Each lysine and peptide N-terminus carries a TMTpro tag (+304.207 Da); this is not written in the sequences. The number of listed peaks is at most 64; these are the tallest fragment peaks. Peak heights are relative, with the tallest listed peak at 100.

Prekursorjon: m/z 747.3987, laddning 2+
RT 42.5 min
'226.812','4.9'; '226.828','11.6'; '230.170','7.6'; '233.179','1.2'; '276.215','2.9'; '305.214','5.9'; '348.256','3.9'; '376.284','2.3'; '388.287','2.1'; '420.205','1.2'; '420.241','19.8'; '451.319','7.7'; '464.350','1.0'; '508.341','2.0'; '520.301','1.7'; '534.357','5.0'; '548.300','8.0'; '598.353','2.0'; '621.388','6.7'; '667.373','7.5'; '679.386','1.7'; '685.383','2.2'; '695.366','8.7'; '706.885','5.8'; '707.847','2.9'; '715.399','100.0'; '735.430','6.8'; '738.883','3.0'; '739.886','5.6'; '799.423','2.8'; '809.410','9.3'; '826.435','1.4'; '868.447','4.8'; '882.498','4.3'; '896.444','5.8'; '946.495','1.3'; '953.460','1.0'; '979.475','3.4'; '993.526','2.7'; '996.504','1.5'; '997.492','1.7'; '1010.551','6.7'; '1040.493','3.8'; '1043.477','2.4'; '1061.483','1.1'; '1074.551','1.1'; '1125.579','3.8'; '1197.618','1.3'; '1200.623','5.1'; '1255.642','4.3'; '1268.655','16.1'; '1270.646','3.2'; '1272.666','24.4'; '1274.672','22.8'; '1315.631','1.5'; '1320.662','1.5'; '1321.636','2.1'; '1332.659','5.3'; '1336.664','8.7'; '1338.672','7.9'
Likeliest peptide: DQFNSM[Oxidation]K
How sure: confident
Mass error: -0.8 ppm | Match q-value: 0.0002 | Neutral mass: 1492.783 Da | Order taken from the database: none
Identified fragments: 305.214 -> cleaved tag, 420.241 -> b1, 451.319 -> y1, 520.301 -> a2, 534.357 -> y2-64, 548.300 -> b2, 598.353 -> y2, 621.388 -> y3-64, 667.373 -> a3, 685.383 -> y3, 695.366 -> b3, 715.399 -> precursor-64^2, 735.430 -> y4-64, 738.883 -> precursor-17^2, 799.423 -> y4, 809.410 -> b4, 868.447 -> a5, 882.498 -> y5-64, 896.444 -> b5, 946.495 -> y5, 979.475 -> b6-64, 1010.551 -> y6-64, 1043.477 -> b6, 1074.551 -> y6

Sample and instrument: Digestion: trypsin. Source instrument: Orbitrap Fusion Lumos.